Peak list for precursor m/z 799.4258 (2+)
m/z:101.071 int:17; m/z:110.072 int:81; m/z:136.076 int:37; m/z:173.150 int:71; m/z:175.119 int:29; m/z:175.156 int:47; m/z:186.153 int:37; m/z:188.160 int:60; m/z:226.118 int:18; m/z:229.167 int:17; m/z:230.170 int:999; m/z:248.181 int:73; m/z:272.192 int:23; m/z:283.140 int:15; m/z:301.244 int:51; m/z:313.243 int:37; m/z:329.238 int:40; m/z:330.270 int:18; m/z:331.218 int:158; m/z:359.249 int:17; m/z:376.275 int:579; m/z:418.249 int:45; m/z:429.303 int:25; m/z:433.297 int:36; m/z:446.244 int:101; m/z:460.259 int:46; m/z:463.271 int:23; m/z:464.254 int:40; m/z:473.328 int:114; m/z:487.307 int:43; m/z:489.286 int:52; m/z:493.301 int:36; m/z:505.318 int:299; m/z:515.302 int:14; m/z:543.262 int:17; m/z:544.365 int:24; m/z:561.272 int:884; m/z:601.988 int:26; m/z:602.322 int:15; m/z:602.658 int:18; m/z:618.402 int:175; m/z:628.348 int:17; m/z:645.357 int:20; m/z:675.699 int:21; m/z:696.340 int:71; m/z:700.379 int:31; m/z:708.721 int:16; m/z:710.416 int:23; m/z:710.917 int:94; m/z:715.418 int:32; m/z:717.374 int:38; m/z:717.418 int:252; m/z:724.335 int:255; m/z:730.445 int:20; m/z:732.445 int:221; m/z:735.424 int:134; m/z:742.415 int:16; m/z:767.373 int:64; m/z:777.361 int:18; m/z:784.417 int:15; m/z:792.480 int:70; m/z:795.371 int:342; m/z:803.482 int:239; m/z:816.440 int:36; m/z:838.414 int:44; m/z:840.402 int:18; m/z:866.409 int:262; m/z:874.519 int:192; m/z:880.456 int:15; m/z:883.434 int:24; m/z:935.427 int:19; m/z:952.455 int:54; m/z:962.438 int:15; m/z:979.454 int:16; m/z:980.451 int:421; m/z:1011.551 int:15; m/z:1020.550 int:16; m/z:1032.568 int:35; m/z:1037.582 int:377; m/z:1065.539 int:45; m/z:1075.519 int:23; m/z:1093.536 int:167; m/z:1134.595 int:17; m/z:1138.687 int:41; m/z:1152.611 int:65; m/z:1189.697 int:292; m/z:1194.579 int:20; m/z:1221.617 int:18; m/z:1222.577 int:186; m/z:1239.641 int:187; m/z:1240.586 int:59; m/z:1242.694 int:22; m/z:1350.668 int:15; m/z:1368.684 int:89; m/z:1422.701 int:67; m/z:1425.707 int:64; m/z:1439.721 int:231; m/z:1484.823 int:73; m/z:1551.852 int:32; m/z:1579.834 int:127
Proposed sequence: (+229.16)-ESDYAANIEK(+229.16) (99%)
PTMs: a TMT 6/10/11-plex tag on the N-terminus and a TMT 6/10/11-plex tag on K10
Mass error: -1.9 ppm
Protein match: Proline--tRNA ligase (proS, Q99UK9)
Location: 226-235
Protein's organism: Staphylococcus aureus
Annotation: imm Y = 136.076, whole tag = 230.170, a1 = 331.218, y1-NH3 = 359.249, y1 = 376.275, a2 = 418.249, b2 = 446.244, y2-H2O = 487.307, y2 = 505.318, b3-H2O = 543.262, b3 = 561.272, y3 = 618.402, a4 = 696.340, y4-NH3 = 715.418, b4 = 724.335, y4 = 732.445, a5 = 767.373, b5-H2O = 777.361, b5 = 795.371, y5 = 803.482, a6 = 838.414, b6 = 866.409, y6 = 874.519, a7 = 952.455, b7-H2O = 962.438, b7 = 980.451, y7-NH3 = 1020.550, y7 = 1037.582, a8 = 1065.539, b8-H2O = 1075.519, b8 = 1093.536, y8-H2O = 1134.595, y8 = 1152.611, a9 = 1194.579, b9 = 1222.577, y9 = 1239.641

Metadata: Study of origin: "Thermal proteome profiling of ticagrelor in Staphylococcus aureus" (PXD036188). Species: Staphylococcus aureus. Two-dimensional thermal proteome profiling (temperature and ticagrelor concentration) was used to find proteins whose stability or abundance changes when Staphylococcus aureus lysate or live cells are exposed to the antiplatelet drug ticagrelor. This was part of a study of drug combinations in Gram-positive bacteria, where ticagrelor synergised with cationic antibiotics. Conditions of this sample: tmt mix: ticagrelor doses and temperatures (2D thermal proteome profiling). The enzyme used for digestion was trypsin. Measured on Q Exactive.